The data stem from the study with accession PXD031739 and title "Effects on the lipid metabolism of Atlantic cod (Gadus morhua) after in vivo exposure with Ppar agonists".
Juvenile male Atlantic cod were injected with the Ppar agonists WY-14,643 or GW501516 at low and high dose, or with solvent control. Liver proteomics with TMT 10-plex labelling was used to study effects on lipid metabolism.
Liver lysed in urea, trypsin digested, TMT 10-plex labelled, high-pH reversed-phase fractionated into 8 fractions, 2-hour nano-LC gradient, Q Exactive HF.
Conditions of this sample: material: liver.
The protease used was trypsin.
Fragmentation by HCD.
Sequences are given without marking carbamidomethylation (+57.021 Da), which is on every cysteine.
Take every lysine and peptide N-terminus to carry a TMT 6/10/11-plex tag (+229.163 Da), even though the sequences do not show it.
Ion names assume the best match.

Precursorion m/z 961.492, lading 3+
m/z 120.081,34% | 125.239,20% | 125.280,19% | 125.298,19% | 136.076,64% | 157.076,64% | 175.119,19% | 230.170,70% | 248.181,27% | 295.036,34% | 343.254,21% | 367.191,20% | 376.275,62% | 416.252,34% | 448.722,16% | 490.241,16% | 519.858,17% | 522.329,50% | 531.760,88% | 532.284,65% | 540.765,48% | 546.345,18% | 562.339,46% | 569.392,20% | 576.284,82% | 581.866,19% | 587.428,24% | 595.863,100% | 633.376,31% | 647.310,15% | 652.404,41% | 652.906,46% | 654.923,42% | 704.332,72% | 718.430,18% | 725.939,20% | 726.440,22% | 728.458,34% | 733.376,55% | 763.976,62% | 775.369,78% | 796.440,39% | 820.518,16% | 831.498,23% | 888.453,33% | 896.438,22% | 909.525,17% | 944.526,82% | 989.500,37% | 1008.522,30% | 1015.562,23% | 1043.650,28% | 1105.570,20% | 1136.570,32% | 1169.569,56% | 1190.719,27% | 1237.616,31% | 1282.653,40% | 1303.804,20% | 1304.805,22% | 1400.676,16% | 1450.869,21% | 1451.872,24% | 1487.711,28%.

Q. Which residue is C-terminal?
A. Residue: arginine (R).

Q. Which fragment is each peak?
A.
y1 +R 175.12
y4 +QQT 532.28
y5 +D 647.31
y6 +G 704.33
y7 +A 775.37
y8 +L 888.45
y9 +T 989.50
y10 +F 1136.57
y11 +T 1237.62
y12 +Y 1400.68
y13 +S 1487.71
b1 +L 343.25
b4 +ENM[+15.9949] 733.38
b5 +Y 896.44
b8 +TTA 1169.57
b9 +L 1282.65
b8-CH4SO 1105.57
imm. F 120.08
imm. Y 136.08
whole tag 230.17

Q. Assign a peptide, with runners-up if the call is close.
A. LENM[+15.9949]YTTALLSYTFTLAGDQQTR - fairly confident

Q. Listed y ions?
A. y1, y4, y5, y6, y7, y8, y9, y10, y11, y12 and y13.

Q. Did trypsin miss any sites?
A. There are none.